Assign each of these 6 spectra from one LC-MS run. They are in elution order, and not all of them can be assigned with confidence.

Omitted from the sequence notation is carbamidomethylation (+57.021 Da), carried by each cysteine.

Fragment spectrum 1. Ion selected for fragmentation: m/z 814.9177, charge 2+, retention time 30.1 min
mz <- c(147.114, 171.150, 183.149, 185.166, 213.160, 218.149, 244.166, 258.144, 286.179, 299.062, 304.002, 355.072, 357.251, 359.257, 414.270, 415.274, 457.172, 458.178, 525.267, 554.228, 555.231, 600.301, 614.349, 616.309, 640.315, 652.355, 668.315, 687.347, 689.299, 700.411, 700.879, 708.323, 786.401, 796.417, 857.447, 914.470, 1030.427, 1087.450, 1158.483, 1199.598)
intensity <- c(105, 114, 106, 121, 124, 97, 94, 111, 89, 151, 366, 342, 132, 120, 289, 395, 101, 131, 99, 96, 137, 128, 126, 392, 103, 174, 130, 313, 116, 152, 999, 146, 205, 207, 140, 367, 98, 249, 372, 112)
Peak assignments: 171.15: a2 | 286.18: b3 | 600.30: y13^2 | 616.31: y6 | 687.35: y7 | 786.40: y8 | 857.45: y9 | 914.47: y10 | 1199.60: y13
Call: VVSSGPSTGAVAPAN[+0.9840]SAR (moderate, 80%)

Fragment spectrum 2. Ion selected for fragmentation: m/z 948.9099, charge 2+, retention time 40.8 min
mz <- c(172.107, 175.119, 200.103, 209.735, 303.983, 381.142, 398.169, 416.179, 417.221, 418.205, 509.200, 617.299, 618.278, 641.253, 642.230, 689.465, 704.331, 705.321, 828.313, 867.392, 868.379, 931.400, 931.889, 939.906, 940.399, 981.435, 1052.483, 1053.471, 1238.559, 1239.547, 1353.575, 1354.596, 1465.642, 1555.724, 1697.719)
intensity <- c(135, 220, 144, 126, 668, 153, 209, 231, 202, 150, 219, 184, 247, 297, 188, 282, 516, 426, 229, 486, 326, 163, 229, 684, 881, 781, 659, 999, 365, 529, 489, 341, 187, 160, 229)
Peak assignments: 172.11: a2 | 175.12: y1 | 200.10: b2 | 398.17: b4-H2O | 416.18: b4 | 417.22: y3 | 617.30: y5 | 641.25: b6-H2O | 642.23: b6-NH3 | 704.33: y6 | 828.31: b7-NH3 | 867.39: y7 | 939.91: precursor-H2O^2 | 940.40: precursor-NH3^2 | 981.44: y8 | 1052.48: y9 | 1238.56: y10 | 1353.58: y11 | 1697.72: y14
Call: QASEQN[+0.9840]WANYSAEQNR (strong, 90%)

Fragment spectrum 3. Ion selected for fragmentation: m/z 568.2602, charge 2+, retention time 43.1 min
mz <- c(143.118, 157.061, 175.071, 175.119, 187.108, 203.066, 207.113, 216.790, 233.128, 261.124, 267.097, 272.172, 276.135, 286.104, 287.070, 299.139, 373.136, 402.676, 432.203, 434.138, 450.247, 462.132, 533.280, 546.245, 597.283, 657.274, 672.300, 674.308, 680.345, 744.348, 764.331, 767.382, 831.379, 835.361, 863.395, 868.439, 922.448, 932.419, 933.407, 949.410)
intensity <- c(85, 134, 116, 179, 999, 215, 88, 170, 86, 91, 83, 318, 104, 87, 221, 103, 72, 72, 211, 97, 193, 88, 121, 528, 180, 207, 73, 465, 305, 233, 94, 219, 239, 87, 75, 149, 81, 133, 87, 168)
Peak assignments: 187.11: y2 | 233.13: a2 | 261.12: b2 | 672.30: PEIM[+15.9949]NA internal | 764.33: b6 | 835.36: b7 | 949.41: b8
Call: YPEIM[+15.9949]NANPA (weak, 60%)

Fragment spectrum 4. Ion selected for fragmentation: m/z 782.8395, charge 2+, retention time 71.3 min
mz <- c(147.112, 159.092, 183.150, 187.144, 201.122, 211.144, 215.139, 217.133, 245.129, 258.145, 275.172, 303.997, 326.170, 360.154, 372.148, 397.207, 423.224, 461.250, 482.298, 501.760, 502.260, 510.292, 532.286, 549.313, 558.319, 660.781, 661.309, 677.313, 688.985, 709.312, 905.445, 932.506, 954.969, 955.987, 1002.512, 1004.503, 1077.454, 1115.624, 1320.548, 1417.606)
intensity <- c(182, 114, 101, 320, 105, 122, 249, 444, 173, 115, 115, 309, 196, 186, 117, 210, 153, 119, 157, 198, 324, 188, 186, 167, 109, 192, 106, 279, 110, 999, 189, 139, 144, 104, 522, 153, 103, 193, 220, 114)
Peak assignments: 147.11: y1 | 159.09: imm. W | 217.13: a2 | 245.13: b2 | 258.15: y2-NH3 | 275.17: y2 | 360.15: b3 | 461.25: y3 | 532.29: y4 | 660.78: y10^2 | 1077.45: y8 | 1320.55: y10
Call: PFDQDDWEAWQK (strong, 95%)

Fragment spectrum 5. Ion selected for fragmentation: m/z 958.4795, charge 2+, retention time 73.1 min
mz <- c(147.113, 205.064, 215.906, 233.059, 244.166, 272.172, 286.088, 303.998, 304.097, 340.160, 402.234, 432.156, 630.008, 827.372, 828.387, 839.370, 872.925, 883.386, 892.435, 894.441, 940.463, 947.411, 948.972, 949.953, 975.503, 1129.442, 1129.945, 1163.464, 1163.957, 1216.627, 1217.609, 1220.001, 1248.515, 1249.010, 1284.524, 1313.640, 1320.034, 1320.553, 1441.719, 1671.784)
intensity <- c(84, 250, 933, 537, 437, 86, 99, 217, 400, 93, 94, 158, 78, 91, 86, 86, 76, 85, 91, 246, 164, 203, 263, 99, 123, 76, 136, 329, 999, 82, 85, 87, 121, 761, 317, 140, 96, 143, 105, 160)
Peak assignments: 147.11: y1 | 244.17: y2 | 402.23: y4 | 827.37: b8 | 940.46: b9 | 948.97: precursor-NH3^2 | 1216.63: y11
Call: LGTAMSHEIQLMAEGTPK with an M+2 precursor (weak, 60%) / LGTAMSHEIQ[+0.9840]LMAEGTPK with an M+1 precursor (very weak, 25%)
The 1 Da shift has two readings: isotope or deamidation.

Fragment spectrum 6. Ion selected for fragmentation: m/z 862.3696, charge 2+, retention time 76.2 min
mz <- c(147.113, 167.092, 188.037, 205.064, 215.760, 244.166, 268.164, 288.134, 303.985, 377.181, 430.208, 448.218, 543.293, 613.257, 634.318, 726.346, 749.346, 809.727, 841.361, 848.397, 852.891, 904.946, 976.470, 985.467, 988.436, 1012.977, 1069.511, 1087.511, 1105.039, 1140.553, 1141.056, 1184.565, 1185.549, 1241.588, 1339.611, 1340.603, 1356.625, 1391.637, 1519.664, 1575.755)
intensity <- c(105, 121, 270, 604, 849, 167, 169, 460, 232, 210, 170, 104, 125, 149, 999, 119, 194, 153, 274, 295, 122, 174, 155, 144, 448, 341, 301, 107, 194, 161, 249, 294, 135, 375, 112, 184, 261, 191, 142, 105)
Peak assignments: 147.11: y1 | 205.06: b2 | 244.17: y2 | 613.26: y5 | 726.35: y6 | 841.36: y7 | 988.44: y8 | 1069.51: y9-H2O | 1087.51: y9 | 1184.57: y10 | 1241.59: y11 | 1356.63: y12 | 1519.66: y13
Call: GM[+15.9949]YDGPVFDLTST[+79.9663]PK (moderate, 65%) / GM[+15.9949]YDGPVFDLTS[+79.9663]TPK (very weak, 20%) / GM[+15.9949]YDGPVFDLT[+79.9663]STPK (very weak, 10%)
Positional isomers that this scan does not fully resolve.

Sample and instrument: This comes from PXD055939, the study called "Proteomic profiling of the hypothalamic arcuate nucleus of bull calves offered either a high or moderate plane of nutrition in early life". Species sampled: Bos taurus. The study asks how a high versus moderate plane of nutrition from 2 to 12 weeks of age affects the proteome of the hypothalamic arcuate nucleus in dairy bull calves, in the context of earlier reproductive development. Arcuate nucleus tissue was collected at 12 weeks of age from calves in both diet groups and analysed by label-free proteomics, alongside miRNA and mRNA sequencing. The sample: material: hypothalamic arcuate nucleus. Protein cleavage by trypsin. Acquisition: HCD on Q Exactive HF.